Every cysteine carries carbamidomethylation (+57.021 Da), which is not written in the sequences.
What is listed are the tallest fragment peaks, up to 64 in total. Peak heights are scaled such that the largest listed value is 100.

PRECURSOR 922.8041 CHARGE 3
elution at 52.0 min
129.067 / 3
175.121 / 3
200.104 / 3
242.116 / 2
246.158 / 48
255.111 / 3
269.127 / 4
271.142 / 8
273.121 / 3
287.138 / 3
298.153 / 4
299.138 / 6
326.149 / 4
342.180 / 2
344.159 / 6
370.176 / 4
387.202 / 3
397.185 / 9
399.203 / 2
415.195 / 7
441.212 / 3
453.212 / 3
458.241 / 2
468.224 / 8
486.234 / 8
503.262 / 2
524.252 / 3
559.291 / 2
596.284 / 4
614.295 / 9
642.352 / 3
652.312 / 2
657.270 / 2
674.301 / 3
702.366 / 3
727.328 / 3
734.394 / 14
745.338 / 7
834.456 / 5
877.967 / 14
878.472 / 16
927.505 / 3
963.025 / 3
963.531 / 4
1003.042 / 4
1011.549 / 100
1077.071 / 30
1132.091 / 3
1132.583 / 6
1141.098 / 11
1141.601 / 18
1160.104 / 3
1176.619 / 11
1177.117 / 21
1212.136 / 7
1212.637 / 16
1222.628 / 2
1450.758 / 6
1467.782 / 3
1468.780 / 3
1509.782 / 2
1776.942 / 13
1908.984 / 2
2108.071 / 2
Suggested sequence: AGSGAAAQMPAVSSLPSPGIFGPRPTDAR
How sure: 0.98
Formula: C119H192N36O38S
Calculated mass: 2765.3919 Da
Precursor mass error: -0.5 ppm
Bonds covered: 16 of 28
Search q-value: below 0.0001
Source protein: mRNA-decapping enzyme 1A (LOC113499084, A0A7E5W3M3)
Organism: Trichoplusia ni
Neutral mass: 2765.390 Da
Fragment assignments:
mz,ion
129.067,b2
175.121,y1
200.104,internal AQ
242.116,internal SPG
246.158,y2
255.111,b4-H2O
271.142,y5-H2O 2+
273.121,b4
287.138,internal SGAA
326.149,b5-H2O
342.180,internal AAAQ
344.159,b5
387.202,a6
397.185,b6-H2O
415.195,b6
458.241,a7
468.224,b7-H2O
486.234,b7
559.291,y5
596.284,b8-H2O
614.295,b8
642.352,y12 2+
727.328,b9-H2O
734.394,y14 2+
745.338,b9
834.456,y16 2+
877.967,y17 2+
878.472,y17 2+ M+1
927.505,y18 2+
963.025,y19 2+
963.531,y19 2+ M+1
1003.042,y20-NH3 2+
1011.549,y20 2+
1077.071,y21 2+
1132.091,y22-H2O 2+
1132.583,y22-NH3 2+
1141.098,y22 2+
1141.601,y22 2+ M+1
1176.619,y23 2+
1177.117,y23 2+ M+1
1212.136,y24 2+
1212.637,y24 2+ M+1
1450.758,y14-NH3
1467.782,y14
1468.780,y14 M+1

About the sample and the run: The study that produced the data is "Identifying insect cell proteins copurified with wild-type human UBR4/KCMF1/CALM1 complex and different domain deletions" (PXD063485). Derived from Trichoplusia ni. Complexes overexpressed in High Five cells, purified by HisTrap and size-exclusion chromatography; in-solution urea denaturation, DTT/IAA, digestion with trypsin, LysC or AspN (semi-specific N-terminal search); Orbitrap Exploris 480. The sample: strain: High Five cells; material: purified recombinant human UBR4/KCMF1/CALM1 complex with copurified insect proteins; extract: HisTrap affinity and size-exclusion purification. The digesting enzyme was trypsin. The measurements used Orbitrap Exploris 480 as the mass spectrometer and HCD for fragmentation.